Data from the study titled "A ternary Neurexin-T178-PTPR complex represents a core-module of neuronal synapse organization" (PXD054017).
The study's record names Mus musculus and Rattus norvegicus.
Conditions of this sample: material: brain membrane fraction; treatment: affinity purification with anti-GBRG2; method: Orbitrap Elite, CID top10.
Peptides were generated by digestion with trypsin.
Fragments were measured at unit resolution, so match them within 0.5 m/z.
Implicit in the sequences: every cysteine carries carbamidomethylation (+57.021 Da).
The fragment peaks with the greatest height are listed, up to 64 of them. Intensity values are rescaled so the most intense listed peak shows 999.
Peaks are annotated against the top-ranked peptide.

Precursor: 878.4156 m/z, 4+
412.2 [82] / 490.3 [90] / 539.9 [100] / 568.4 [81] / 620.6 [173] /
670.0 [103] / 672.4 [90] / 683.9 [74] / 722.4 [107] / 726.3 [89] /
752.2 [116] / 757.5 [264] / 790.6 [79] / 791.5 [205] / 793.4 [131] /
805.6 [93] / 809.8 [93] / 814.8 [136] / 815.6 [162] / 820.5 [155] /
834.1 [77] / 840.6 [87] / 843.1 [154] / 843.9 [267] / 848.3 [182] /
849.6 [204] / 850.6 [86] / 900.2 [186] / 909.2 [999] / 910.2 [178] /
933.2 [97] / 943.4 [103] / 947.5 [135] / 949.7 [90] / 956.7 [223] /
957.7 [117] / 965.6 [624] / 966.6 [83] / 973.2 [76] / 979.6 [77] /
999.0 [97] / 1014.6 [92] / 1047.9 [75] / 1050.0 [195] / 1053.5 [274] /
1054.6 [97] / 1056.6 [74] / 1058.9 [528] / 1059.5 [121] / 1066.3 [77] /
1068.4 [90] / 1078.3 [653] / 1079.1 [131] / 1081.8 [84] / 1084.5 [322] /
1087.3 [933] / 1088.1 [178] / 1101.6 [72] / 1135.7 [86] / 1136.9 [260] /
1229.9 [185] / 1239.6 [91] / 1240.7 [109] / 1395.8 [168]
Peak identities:
| m/z | ion |
|---|---|
| 722.4 | y6+ |
| 1101.6 | y9+ +YDT |
| 683.9 | y11++ +HQ |
| 757.5 | y12++ +F |
| 909.2 | y15++ +TSD |
| 965.6 | y16++ +I |
| 1058.9 | y17++ +W |
| 1087.3 | y18++ +G |
| 1136.9 | y19++ +V |
| 1229.9 | y20++ +W |
| 1084.5 | y28+++ |
| 672.4 | b6+ |
| 840.6 | b8+ +PA |
| 1053.5 | b10+ +NV |
| 1239.6 | b11+ +W |
| 1395.8 | b13+ +VG |
| 848.3 | b15++ +WI |
| 933.2 | b17-H2O++ |
| 1078.3 | y18-H2O++ or y28-H2O+++ |
| 1054.6 | b10+ M+1 |
Shortlist:
#1 IFPGQEPANVWVGWITSDFHQYDTGFDLDR (99%)
Mass error: +0.5 ppm; Matched intensity: 53%; Neutral mass: 3509.633 Da; Order taken from the database: I1-F2, P3-E6, P7-A8, N9-V10, T16-D18, H20-Q21, Y22-T24, G25-R30